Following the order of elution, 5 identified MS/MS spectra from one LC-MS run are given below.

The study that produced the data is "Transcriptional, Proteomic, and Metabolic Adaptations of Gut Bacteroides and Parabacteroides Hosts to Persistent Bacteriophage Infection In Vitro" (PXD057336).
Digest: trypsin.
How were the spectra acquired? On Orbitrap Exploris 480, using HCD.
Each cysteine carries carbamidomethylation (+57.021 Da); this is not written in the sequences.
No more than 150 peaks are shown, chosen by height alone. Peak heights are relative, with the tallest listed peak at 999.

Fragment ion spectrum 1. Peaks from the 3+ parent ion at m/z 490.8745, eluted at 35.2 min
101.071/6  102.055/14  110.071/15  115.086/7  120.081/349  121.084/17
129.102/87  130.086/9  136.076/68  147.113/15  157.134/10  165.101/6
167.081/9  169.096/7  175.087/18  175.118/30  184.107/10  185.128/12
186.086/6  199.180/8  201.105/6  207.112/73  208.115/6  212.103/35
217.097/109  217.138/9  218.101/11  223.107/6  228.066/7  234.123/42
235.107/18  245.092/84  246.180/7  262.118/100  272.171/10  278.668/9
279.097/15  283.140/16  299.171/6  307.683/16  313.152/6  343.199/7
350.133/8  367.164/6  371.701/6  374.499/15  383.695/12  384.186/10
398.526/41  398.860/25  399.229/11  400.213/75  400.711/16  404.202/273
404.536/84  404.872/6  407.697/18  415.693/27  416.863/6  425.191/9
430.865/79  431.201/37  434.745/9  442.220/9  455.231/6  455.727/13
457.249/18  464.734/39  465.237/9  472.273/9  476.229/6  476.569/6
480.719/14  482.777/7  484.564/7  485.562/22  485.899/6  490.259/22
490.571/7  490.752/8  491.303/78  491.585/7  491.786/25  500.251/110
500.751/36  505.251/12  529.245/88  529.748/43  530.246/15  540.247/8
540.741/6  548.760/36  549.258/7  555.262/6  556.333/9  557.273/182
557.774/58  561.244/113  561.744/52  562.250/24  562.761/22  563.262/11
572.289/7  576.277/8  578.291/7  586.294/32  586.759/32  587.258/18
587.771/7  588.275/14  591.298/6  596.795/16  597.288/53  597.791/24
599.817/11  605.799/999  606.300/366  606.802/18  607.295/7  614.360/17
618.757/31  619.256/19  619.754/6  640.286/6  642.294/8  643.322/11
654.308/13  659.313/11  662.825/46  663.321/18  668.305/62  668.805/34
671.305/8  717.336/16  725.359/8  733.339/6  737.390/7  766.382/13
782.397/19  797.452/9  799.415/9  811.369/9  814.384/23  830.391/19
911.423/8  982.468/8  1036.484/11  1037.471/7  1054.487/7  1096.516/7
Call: AYDPAAM(+15.99)DECRR [0.90]
Calculated mass: 1469.6027 Da
Precursor mass error: -0.7 ppm
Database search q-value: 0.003
Peak labels:
- 102.055: imm. E
- 136.076: imm. Y
- 175.118: y1
- 207.112: a2
- 208.115: a2 13C
- 217.097: b2-H2O
- 218.101: b2-H2O 13C
- 235.107: b2
- 350.133: b3
- 374.499: y9+++
- 529.245: y9-CH4SO++
- 529.748: y9-CH4SO++ 13C
- 530.246: y9-CH4SO++ 13C2
- 561.244: y9++
- 561.744: y9++ 13C
- 562.250: y9++ 13C2
- 586.759: y10-CH4SO++
- 587.258: y10-CH4SO++ 13C
- 618.757: y10++
- 619.256: y10++ 13C
- 619.754: y10++ 13C2

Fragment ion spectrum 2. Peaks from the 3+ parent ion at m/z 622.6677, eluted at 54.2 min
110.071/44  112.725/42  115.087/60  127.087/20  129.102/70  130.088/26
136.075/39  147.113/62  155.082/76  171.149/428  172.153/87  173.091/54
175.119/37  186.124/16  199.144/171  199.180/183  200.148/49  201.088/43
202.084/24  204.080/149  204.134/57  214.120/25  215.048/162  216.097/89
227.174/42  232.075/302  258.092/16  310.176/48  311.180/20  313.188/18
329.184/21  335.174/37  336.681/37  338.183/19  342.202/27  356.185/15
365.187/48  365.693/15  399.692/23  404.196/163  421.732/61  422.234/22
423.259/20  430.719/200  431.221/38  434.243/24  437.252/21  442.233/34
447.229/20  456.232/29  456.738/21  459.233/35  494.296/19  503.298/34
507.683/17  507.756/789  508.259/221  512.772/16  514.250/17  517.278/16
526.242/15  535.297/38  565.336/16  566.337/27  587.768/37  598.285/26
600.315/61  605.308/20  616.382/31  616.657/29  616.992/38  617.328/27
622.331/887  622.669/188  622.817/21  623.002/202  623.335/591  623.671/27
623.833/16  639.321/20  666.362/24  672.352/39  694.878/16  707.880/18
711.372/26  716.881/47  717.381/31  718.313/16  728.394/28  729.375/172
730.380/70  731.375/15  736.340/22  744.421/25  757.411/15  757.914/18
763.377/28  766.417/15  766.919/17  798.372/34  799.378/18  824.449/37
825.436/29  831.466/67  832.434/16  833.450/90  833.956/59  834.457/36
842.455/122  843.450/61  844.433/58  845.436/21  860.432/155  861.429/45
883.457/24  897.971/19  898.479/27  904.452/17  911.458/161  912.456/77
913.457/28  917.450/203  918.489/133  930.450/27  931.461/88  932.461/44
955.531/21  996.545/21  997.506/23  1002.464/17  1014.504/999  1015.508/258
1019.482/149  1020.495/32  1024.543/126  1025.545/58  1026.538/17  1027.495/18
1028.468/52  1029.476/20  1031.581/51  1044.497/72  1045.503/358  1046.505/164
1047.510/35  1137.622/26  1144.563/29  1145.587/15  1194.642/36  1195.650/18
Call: AENERPTLIIGHTVMGK [0.99]
Calculated mass: 1864.9829 Da
Precursor mass error: -0.9 ppm
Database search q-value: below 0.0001
Peak labels:
- 110.071: imm. H
- 129.102: y1-H2O
- 130.088: y1-NH3
- 147.113: y1
- 173.091: a2
- 186.124: y2-H2O
- 201.088: b2
- 204.134: y2
- 335.174: y3
- 336.681: y6++
- 338.183: HTV internal
- 356.185: y7-H2O++
- 365.187: y7++
- 365.693: y7++ 13C
- 399.692: b7++
- 421.732: y8++
- 422.234: y8++ 13C
- 434.243: y4
- 447.229: b8-H2O++
- 456.232: b8++
- 456.738: b8++ 13C
- 512.772: b9++
- 517.278: y5-H2O
- 535.297: y5
- 616.657: p-H2O+++
- 616.992: p-NH3+++
- 617.328: p-NH3+++ 13C
- 622.669: p+++
- 623.002: p+++ 13C
- 666.362: b12++
- 672.352: y6
- 707.880: b13-H2O++
- 711.372: y7-H2O
- 716.881: b13++
- 717.381: b13++ 13C
- 729.375: y7
- 730.380: y7 13C
- 757.411: b14-H2O++
- 757.914: b14-NH3++
- 766.417: b14++
- 766.919: b14++ 13C
- 798.372: b7
- 799.378: b7 13C
- 824.449: y8-H2O
- 825.436: y8-NH3
- 833.450: y15++
- 833.956: y15++ 13C
- 834.457: y15++ 13C2
- 842.455: y8
- 860.432: b16++
- 883.457: a8
- 897.971: y16++
- 898.479: y16++ 13C
- 911.458: b8
- 912.456: b8 13C
- 913.457: b8 13C2
- 955.531: y9
- 996.545: a9
- 1024.543: b9
- 1025.545: b9 13C
- 1137.622: b10
- 1194.642: b11
- 1195.650: b11 13C
Probably co-isolated: VVNSDYAAIYK, 2+, precursor 621.82. Ions: b2 199.144, y2 310.176, b3 313.188, y3 423.259, y4 494.296, y5 565.336, y6 728.394, y8 930.450, y9 1044.497

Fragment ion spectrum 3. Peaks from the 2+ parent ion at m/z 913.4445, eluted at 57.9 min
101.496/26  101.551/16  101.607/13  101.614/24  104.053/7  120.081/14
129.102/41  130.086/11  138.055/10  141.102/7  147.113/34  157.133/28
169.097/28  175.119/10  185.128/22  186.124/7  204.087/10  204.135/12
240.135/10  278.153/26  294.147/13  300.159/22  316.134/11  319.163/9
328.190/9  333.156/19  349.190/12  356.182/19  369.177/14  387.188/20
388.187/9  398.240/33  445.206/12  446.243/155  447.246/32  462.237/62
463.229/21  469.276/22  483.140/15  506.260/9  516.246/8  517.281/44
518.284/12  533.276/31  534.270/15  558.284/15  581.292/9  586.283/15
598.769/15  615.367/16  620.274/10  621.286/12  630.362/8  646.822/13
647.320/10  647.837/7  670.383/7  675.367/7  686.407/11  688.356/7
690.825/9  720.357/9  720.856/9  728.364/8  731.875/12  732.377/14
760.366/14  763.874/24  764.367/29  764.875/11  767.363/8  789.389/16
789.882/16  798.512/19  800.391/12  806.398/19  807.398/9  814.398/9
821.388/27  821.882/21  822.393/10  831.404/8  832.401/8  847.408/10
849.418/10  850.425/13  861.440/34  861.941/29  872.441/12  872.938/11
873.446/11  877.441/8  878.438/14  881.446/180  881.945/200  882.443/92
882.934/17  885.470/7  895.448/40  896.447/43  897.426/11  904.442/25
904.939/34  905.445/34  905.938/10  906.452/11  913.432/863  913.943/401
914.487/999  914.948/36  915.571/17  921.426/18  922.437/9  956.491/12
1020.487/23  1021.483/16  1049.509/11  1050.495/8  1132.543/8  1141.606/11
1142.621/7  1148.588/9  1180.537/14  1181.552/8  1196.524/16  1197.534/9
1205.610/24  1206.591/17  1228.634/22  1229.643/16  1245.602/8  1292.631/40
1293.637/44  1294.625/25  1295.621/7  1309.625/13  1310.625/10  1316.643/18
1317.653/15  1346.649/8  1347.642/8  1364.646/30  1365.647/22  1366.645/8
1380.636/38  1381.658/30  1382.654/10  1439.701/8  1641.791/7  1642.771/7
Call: ALDSFSGKDQM(+15.99)IAPAMK [0.99]
Calculated mass: 1824.8750 Da
Precursor mass error: -0.3 ppm
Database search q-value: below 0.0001
Peak labels:
- 104.053: imm. M
- 120.081: imm. F
- 129.102: y1-H2O
- 130.086: y1-NH3
- 147.113: y1
- 157.133: a2
- 185.128: b2
- 240.135: APA internal
- 278.153: y2
- 300.159: b3
- 349.190: y3
- 369.177: b4-H2O
- 387.188: b4
- 388.187: b4 13C
- 446.243: y4
- 447.246: y4 13C
- 516.246: b5-H2O
- 517.281: y5
- 518.284: y5 13C
- 598.769: b11++
- 621.286: b6
- 630.362: y6
- 646.822: y12++
- 647.320: y12++ 13C
- 688.356: y13-CH4SO++
- 690.825: b13++
- 720.357: y13++
- 720.856: y13++ 13C
- 731.875: y14-CH4SO++
- 732.377: y14-CH4SO++ 13C
- 760.366: y7-NH3
- 763.874: y14++
- 789.389: b8-NH3
- 806.398: b8
- 807.398: b8 13C
- 821.388: y15++
- 821.882: y15++ 13C
- 881.446: p-CH4SO++
- 881.945: p-CH4SO++ 13C
- 882.443: p-CH4SO++ 13C2
- 904.442: p-H2O++
- 904.939: p-NH3++
- 905.445: p-NH3++ 13C
- 921.426: b9
- 922.437: b9 13C
- 956.491: y9-CH4SO
- 1020.487: y9
- 1021.483: y9 13C
- 1049.509: b10
- 1141.606: y11-CH4SO
- 1148.588: y10
- 1196.524: b11
- 1197.534: b11 13C
- 1205.610: y11
- 1228.634: y12-CH4SO
- 1229.643: y12-CH4SO 13C
- 1292.631: y12
- 1293.637: y12 13C
- 1309.625: b12
- 1310.625: b12 13C
- 1316.643: b13-CH4SO
- 1317.653: b13-CH4SO 13C
- 1380.636: b13
- 1439.701: y13
- 1641.791: y15

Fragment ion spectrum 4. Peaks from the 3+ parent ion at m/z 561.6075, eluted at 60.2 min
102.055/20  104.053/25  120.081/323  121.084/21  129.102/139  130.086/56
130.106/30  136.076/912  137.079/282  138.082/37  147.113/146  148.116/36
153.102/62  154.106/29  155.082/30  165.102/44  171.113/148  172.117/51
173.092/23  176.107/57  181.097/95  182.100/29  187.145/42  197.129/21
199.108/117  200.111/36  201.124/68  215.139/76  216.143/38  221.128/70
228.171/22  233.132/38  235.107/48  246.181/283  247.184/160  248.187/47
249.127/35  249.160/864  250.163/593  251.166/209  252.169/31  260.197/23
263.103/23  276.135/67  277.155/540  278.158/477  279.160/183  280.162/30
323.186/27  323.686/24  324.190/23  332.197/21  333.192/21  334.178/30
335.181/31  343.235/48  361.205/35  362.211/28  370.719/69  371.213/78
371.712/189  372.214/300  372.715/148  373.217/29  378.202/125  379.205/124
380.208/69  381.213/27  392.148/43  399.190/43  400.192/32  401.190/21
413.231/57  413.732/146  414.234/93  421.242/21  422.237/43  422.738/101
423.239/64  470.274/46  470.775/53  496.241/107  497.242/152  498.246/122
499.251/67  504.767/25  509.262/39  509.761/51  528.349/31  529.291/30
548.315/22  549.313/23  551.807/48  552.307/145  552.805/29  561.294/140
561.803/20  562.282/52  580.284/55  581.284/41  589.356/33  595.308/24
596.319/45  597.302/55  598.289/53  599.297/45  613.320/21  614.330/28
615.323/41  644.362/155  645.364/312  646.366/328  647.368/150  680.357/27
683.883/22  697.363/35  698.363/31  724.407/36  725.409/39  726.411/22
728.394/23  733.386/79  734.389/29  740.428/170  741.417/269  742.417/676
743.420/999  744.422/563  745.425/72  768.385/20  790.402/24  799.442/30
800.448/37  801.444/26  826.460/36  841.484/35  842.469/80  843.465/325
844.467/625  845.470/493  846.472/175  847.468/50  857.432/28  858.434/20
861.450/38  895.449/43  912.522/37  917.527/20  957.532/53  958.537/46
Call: FTDFEMATPDGKPVK [0.90]
Calculated mass: 1681.8022 Da
Precursor mass error: -0.9 ppm
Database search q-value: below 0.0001
Peak labels:
- 102.055: imm. E
- 104.053: imm. M
- 120.081: imm. F
- 121.084: imm. F 13C
- 129.102: y1-H2O
- 130.086: y1-NH3
- 130.106: y1-H2O 13C
- 147.113: y1
- 148.116: y1 13C
- 221.128: a2
- 228.171: y2-H2O
- 246.181: y2
- 249.127: b2
- 343.235: y3
- 370.719: y7++
- 421.242: y8++
- 528.349: y5
- 740.428: y7
- 768.385: y14++
- 841.484: y8
- 912.522: y9

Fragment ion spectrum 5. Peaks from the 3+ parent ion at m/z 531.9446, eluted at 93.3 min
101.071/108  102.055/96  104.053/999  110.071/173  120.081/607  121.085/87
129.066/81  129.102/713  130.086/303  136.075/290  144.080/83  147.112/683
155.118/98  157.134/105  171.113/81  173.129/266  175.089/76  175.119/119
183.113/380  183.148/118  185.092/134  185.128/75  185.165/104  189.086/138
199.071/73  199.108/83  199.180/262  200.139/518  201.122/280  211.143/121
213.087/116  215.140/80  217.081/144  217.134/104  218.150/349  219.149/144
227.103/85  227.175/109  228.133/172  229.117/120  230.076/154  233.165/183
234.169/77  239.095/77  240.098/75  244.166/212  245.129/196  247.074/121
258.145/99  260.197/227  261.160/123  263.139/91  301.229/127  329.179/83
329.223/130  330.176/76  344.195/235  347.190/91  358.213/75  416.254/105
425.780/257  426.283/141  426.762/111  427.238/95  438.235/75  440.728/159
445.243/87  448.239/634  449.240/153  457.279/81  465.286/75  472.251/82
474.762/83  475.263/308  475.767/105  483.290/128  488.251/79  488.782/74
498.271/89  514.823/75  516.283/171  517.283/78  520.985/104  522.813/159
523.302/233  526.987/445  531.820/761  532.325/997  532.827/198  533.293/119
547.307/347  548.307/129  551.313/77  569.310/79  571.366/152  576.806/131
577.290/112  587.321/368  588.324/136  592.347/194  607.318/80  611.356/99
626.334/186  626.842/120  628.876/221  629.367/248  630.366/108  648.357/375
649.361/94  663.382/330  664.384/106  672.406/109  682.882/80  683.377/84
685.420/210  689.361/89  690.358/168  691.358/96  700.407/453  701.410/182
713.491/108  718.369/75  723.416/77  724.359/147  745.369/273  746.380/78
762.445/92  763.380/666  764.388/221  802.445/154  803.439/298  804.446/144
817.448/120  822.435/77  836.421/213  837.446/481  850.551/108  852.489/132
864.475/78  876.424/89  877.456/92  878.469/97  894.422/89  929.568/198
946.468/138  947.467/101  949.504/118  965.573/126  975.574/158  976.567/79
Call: IPFVTAAMDTVTEAK [0.99]
Calculated mass: 1592.8120 Da
Precursor mass error: -0.0 ppm
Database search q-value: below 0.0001
Peak labels:
- 102.055: imm. E
- 104.053: imm. M
- 120.081: imm. F
- 121.085: imm. F 13C
- 129.102: y1-H2O
- 130.086: y1-NH3
- 147.112: y1
- 183.148: a2
- 200.139: y2-H2O
- 201.122: y2-NH3
- 211.143: b2
- 218.150: y2
- 329.179: y3-H2O
- 344.195: PFV internal
- 347.190: y3
- 358.213: b3
- 445.243: PFVT internal
- 448.239: y4
- 449.240: y4 13C
- 457.279: b4
- 516.283: PFVTA internal
- 517.283: PFVTA internal 13C
- 547.307: y5
- 548.307: y5 13C
- 587.321: PFVTAA internal
- 588.324: PFVTAA internal 13C
- 611.356: b6-H2O
- 629.367: b6
- 630.366: b6 13C
- 648.357: y6
- 649.361: y6 13C
- 672.406: a7
- 700.407: b7
- 701.410: b7 13C
- 745.369: y7-H2O
- 763.380: y7
- 764.388: y7 13C
- 894.422: y8
- 946.468: b9
- 947.467: b9 13C